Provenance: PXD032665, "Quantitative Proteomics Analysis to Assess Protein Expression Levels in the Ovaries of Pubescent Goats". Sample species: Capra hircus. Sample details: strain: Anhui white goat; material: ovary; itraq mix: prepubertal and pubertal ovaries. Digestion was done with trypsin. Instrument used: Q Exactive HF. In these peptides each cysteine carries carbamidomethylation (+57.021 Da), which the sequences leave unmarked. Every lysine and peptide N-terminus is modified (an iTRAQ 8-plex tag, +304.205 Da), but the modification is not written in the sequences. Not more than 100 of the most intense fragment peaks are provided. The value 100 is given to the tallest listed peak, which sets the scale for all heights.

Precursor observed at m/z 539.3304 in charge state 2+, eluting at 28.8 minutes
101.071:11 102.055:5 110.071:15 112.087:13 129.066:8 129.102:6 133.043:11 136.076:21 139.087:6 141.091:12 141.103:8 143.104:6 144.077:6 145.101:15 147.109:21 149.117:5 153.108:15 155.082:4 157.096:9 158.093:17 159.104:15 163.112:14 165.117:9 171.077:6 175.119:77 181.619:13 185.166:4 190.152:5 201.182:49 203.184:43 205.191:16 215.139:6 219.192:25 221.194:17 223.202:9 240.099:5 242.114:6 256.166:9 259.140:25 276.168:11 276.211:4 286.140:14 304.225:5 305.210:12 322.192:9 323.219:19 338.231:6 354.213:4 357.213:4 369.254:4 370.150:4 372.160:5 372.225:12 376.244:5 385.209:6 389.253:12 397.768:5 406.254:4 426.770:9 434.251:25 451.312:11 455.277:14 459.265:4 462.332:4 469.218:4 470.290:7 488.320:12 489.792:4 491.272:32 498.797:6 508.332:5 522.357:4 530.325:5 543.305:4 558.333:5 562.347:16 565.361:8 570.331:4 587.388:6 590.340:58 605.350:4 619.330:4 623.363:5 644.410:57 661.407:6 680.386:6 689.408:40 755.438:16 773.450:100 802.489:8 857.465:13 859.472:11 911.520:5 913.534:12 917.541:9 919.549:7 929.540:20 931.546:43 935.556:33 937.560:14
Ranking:
1. EGVVITR (99%)
PTMs: only the fixed ones | Molecular formula: C40[13C]7H84N13[15N]O14 | Monoisotopic mass: 1076.6497 Da | Intensity explained: 32% | Backbone bonds with an ion: 6 of 6 | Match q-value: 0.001 | Organism: Capra hircus | Observed mass: 1076.646 Da | Order not shown by the fragments: none
Peak annotations: 102.055 is E immonium, 112.087 is R-NH3 immonium, 158.093 is y1-NH3, 175.119 is y1, 256.166 is int(GVV), 259.140 is y2-NH3, 276.168 is y2, 372.225 is y3-NH3, 389.253 is y3, 406.254 is a1, 434.251 is b1, 488.320 is y4, 491.272 is b2, 530.325 is prec-H2O²⁺, 562.347 is a3, 587.388 is y5, 590.340 is b3, 644.410 is y6, 689.408 is b4, 802.489 is b5